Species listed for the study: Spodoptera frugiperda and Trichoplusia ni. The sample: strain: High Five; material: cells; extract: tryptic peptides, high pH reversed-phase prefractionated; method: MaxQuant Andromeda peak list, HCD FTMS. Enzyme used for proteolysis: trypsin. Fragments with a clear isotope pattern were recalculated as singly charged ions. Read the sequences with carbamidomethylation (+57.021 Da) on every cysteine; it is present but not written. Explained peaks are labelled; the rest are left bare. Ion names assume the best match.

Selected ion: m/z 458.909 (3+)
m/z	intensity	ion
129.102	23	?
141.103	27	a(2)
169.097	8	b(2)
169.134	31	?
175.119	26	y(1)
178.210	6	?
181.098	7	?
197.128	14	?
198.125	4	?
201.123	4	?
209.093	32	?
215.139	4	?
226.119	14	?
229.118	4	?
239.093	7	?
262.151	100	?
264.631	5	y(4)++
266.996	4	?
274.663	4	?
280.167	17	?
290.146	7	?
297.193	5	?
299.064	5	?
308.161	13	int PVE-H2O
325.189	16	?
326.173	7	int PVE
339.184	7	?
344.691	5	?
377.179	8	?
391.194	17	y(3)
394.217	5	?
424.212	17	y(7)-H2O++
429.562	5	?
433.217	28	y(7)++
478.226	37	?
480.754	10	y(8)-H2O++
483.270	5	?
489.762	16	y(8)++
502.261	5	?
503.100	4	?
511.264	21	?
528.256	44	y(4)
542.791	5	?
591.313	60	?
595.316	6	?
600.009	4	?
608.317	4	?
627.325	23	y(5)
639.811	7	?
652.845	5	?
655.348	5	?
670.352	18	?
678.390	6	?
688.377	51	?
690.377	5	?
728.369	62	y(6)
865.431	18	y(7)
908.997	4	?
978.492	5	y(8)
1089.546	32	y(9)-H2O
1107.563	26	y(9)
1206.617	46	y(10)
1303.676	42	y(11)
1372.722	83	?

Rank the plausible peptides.
APVELHTVHSER (99%)

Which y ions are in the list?
y1, y3, y4, y5, y6, y7, y8, y9, y10 and y11.

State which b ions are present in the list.
b2.